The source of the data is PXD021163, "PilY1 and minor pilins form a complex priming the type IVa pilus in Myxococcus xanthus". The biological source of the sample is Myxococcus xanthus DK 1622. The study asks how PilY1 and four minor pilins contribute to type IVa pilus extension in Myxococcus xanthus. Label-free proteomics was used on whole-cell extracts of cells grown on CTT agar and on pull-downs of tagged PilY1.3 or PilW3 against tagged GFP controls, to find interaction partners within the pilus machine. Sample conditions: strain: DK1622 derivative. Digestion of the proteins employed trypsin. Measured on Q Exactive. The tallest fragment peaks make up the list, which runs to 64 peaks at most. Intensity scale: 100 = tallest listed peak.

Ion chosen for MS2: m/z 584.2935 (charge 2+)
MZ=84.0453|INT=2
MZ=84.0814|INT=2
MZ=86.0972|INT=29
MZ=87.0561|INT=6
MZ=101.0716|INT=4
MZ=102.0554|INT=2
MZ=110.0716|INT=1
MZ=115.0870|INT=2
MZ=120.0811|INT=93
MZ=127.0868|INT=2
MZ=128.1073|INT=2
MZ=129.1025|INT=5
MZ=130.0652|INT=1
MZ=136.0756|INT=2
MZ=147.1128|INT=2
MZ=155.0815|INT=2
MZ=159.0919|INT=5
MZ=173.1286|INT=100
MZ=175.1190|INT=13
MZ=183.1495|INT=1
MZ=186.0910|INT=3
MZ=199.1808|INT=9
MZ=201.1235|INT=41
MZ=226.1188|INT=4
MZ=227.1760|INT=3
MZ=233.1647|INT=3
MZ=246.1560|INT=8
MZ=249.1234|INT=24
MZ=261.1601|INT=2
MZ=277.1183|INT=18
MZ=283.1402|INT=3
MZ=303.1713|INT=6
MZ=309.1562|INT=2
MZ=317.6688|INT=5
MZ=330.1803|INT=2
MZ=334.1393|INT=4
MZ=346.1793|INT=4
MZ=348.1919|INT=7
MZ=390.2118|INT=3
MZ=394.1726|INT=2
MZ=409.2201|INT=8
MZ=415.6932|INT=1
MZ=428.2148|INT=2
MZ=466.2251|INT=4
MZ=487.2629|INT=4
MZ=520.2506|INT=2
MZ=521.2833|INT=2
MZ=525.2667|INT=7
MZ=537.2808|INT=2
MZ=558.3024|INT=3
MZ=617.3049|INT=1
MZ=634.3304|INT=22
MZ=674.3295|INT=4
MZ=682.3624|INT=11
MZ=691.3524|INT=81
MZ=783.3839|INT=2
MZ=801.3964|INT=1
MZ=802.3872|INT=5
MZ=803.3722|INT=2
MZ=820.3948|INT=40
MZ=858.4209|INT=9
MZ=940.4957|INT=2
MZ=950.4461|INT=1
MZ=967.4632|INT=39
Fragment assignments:
175.1190 y1 +R
246.1560 y2 +A
409.2201 y3 +Y
537.2808 y4 +Q
634.3304 y5 +P
317.6688 y5 2+
691.3524 y6 +G
346.1793 y6 2+
820.3948 y7 +E
967.4632 y8 +F
201.1235 b2 +SL
348.1919 b3 +F
520.2506 y4-NH3
617.3049 y5-NH3
309.1562 y5-NH3 2+
674.3295 y6-NH3
802.3872 y7-H2O
803.3722 y7-NH3
330.1803 b3-H2O
173.1286 a2
127.0868 int(GP-CO)
155.0815 int(GP)
226.1188 int(PQ)
233.1647 int(LF-CO)
249.1234 int(FE-CO)
261.1601 int(LF)
277.1183 int(FE)
283.1402 int(GPQ)
334.1393 int(FEG)
84.0453 Imm-E-H2O
86.0972 Imm-L/I
101.0716 Imm-Q
102.0554 Imm-E
120.0811 Imm-F
136.0756 Imm-Y
Top hit: SLFEGPQYAR [99%]
Calculated monoisotopic mass: 1166.5720 Da; Precursor error: +0.4 ppm; Explained intensity: 85%; Bonds covered: 8 of 9; Organism: Myxococcus xanthus; Measured neutral mass: 1166.572 Da; Residues the ladder does not order: S1-L2
Likely co-fragmented peptide: VRPAGSNPLGGWAGPGTR/3 at m/z 583.98, with y5 487.2629, y6 558.3024, b7 682.3624, y8 801.3964, y9 858.4209